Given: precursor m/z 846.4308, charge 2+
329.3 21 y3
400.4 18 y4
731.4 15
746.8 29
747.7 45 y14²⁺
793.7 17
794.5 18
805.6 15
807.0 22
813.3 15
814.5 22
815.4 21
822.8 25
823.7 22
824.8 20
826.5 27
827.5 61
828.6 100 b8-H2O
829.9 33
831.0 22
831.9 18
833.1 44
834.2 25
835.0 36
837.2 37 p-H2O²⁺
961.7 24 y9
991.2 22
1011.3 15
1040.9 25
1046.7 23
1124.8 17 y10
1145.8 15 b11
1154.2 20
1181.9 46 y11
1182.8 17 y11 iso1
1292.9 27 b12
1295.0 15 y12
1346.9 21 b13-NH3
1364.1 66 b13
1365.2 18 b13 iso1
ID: VVAQLGYDNGQFAPGR
Conf.: 0.99
Chemical formula: C75H114N22O23
Calculated monoisotopic mass: 1690.8427 Da
Precursor error: +2.6 ppm
Explained intensity: 44%
Backbone bonds with an ion: 8 of 15
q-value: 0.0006
Observed mass: 1690.847 Da
Order taken from the database: A3-Q4, D8-Q11, P14-R16

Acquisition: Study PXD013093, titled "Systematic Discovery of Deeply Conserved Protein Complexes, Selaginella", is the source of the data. Sample species: Selaginella moellendorffii. The peptides result from digestion with trypsin. For these measurements the instrument was Orbitrap Fusion Lumos. Fragment tolerance: 0.5 m/z.